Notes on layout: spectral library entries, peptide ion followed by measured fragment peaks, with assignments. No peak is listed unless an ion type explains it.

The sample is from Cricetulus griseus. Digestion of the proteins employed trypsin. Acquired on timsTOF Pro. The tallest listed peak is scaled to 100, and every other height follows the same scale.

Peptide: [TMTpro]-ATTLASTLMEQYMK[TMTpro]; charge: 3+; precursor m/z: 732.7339
136.08  30 "immonium Y"
305.21  38 "cleaved tag"
451.32  92 "y1"
459.28  18 "b2-H2O"
560.33  31 "b3-H2O"
578.34  76 "b3"
582.36  86 "y2"
691.43  100 "b4"
745.42  72 "y3"
762.46  80 "b5"
831.49  48 "b6-H2O"
849.50  25 "b6"
873.48  19 "y4"
932.53  74 "b7-H2O"
950.54  29 "b7"
985.50  18 "y5-NH3"
Reliability: very high, 99%

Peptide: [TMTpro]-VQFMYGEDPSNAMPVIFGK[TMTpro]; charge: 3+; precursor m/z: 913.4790
136.08  20 "immonium Y"
508.34  24 "y2"
532.34  3 "b2"
651.41  3 "a3"
655.41  50 "y3"
679.41  11 "b3"
768.49  23 "y4"
810.45  20 "b4"
964.61  83 "y6"
973.51  15 "b5"
1030.54  8 "b6"
1095.66  5 "y7"
1159.57  9 "b7"
1274.60  20 "b8"
1625.77  20 "b12-H2O"
1643.76  100 "b12"
Reliability: very high, 99%